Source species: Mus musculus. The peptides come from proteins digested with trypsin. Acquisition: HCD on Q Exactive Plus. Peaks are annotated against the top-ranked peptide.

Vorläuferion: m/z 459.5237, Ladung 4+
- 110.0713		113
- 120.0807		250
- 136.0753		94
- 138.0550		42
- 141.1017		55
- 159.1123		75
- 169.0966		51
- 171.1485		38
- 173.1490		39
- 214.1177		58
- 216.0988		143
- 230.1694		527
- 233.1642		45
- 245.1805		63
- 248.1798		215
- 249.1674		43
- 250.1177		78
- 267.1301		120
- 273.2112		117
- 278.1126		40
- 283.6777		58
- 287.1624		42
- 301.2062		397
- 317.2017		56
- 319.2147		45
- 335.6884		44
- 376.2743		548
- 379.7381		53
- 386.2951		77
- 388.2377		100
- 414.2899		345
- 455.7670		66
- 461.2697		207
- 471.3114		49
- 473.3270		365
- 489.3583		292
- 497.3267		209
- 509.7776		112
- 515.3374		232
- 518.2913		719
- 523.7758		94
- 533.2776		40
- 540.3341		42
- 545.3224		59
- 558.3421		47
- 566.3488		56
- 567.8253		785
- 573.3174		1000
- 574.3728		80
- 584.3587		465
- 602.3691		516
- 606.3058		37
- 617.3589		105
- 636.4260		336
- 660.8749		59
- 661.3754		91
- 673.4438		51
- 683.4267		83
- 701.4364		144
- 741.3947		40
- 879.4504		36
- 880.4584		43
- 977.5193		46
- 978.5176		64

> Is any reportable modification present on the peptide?
Yes, it bears a TMT 6/10/11-plex tag on the N-terminus and a TMT 6/10/11-plex tag on K12.

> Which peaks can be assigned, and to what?
376.2743: y1 +K[TMT6plex] | 473.3270: y2 +P | 379.7381: y4++ +RE | 461.2697: y5++ +Y | 518.2913: y6++ +N | 567.8253: y7++ +V | 660.8749: y9++ +SV | 301.2062: b1 +[TMT6plex]-A | 414.2899: b2 +L | 515.3374: b3 +T | 602.3691: b4 +S | 701.4364: b5 +V | 617.3589: b9++ | 509.7776: y6-NH3++ | 497.3267: b3-H2O | 584.3587: b4-H2O | 683.4267: b5-H2O | 273.2112: a1 | 386.2951: a2 | 574.3728: a4 | 673.4438: a5 | 214.1177: int. VN | 250.1177: int. NY-CO | 278.1126: int. NY | 533.2776: int. VNYR | 136.0753: Imm-Y | 230.1694: tag ion | 661.3754: y9++ iso1

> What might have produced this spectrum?
1. [TMT6plex]-ALTSVVNYREPK[TMT6plex] (0.99)

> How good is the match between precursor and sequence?
Theoretical m/z 459.5252; mass error -3.3 ppm.